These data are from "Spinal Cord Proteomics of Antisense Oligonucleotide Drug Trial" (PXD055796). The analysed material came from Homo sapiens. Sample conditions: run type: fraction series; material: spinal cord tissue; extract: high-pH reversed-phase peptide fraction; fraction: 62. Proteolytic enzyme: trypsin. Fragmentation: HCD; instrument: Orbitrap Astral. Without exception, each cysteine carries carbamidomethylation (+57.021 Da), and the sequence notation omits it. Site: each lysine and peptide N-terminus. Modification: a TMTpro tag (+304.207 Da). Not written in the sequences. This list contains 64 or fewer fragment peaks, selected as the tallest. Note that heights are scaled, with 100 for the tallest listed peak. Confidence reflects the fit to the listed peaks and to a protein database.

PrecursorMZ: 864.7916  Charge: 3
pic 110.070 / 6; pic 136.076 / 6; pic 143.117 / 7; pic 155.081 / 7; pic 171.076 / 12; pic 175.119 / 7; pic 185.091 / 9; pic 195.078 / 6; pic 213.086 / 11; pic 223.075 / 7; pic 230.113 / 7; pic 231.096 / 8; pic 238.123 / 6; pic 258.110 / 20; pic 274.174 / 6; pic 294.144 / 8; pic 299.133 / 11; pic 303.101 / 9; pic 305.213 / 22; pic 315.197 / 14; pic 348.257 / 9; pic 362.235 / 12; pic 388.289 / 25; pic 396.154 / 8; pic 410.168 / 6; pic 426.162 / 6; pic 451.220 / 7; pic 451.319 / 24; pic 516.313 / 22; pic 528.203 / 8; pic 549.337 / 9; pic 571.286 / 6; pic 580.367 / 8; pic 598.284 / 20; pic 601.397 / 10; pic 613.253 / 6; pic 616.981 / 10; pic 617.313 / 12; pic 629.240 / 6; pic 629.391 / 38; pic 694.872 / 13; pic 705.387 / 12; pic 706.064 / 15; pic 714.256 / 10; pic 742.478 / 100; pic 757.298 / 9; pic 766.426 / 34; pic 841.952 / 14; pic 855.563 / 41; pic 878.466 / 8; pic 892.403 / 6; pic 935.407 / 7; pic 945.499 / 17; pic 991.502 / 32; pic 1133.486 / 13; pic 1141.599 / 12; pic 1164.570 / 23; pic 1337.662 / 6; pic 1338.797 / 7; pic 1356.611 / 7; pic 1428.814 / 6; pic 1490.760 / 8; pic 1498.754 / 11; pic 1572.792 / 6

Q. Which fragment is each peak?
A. 305.213 (tag ion), 362.235 (b1), 451.319 (y1), 516.313 (b3), 580.367 (y2), 601.397 (a4), 629.391 (b4), 742.478 (b5), 766.426 (y4), 855.563 (b6), 1164.570 (y8), 1428.814 (b11)

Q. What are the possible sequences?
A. GPGLIISTQEQGPDEGEEK
Confidence: confident